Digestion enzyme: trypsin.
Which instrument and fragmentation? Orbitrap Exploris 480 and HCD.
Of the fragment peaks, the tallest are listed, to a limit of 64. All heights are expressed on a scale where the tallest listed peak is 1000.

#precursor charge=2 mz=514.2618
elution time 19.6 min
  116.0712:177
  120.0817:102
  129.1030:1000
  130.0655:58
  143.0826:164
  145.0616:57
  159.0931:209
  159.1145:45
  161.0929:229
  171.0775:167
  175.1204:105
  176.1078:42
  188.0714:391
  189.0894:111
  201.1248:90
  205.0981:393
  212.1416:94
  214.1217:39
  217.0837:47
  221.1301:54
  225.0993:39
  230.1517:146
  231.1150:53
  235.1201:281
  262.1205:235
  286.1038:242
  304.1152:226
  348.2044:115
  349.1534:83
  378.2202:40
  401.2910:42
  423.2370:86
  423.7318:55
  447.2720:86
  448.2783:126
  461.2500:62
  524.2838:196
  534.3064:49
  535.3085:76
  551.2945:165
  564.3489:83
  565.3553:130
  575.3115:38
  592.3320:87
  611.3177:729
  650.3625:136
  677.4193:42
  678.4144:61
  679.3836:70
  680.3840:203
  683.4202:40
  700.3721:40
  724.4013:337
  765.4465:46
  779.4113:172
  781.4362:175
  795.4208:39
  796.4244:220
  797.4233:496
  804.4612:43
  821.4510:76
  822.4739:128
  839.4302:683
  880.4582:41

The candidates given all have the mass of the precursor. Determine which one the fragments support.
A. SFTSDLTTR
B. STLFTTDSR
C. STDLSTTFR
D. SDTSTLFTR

Option C.

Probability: 99%
Annotation:
Imm-F 120.0817
a2 161.0929
b2-H2O 171.0775
y1 175.1204
b2 189.0894
b3-H2O 286.1038
b3 304.1152
y3 423.2370
y4 524.2838
y5 611.3177
y6 724.4013
y7 839.4302